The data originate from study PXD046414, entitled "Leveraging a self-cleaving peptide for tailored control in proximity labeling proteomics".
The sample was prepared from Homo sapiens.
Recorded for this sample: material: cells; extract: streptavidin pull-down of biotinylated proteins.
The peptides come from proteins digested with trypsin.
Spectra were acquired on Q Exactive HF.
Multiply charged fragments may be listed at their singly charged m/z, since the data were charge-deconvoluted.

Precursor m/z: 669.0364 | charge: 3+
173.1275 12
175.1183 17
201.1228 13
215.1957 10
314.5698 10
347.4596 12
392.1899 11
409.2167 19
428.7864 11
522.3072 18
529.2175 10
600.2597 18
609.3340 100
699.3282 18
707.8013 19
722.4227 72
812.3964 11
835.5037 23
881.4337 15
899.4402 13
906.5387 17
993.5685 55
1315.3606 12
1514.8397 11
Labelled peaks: 175.1183 y1; 409.2167 y3; 522.3072 y4; 609.3340 y5; 722.4227 y6; 835.5037 y7; 906.5387 y8; 993.5685 y9; 201.1228 b2; 899.4402 b10; 392.1899 y3-NH3; 881.4337 b10-H2O; 173.1275 a2
Best candidate: LSPSAASDAVLSALLSIFSR, 99%
Mods: none
Elemental formula: C89H149N23O29
Theoretical neutral mass: 2004.0892 Da
Share of listed intensity explained: 73%
Cleavages seen: 10 of 19
From protein: Integrator complex subunit 1 (INTS1, Q8N201)
Residues: 1107-1126
Neutral mass: 2004.087 Da